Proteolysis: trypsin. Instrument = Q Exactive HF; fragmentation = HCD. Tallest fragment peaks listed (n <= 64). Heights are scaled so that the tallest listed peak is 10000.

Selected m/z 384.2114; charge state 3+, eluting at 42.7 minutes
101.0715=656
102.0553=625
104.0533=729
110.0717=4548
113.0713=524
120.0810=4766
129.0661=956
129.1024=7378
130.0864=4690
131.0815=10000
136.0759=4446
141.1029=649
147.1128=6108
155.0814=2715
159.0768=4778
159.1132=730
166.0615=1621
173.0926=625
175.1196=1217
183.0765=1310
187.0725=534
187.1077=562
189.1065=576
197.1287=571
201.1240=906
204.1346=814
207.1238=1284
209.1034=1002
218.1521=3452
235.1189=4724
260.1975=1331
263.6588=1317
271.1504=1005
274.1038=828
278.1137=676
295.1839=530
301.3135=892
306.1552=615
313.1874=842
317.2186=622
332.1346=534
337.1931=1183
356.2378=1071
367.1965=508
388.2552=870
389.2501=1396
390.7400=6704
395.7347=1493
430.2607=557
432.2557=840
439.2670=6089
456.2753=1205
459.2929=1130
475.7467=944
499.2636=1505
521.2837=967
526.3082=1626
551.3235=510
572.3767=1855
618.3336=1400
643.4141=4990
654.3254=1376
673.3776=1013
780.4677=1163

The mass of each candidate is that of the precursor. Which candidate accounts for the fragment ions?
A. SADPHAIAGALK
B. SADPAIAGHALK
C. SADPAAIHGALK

Which one? A, SADPHAIAGALK.

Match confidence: very strong
Peak annotations: 147.11: y1; 260.20: y2; 388.26: y4; 459.29: y5; 572.38: y6; 643.41: y7; 780.47: y8; 390.74: y8²⁺; 439.27: y9²⁺; 159.08: b2; 274.10: b3; 129.10: y1-H2O; 130.09: y1-NH3; 131.08: a2; 101.07: internal AG-CO; 129.07: internal AG; 187.07: internal AD; 207.12: internal PH-CO; 209.10: internal HA; 235.12: internal PH; 306.16: internal PHA; 313.19: internal AIAG; 110.07: imm. H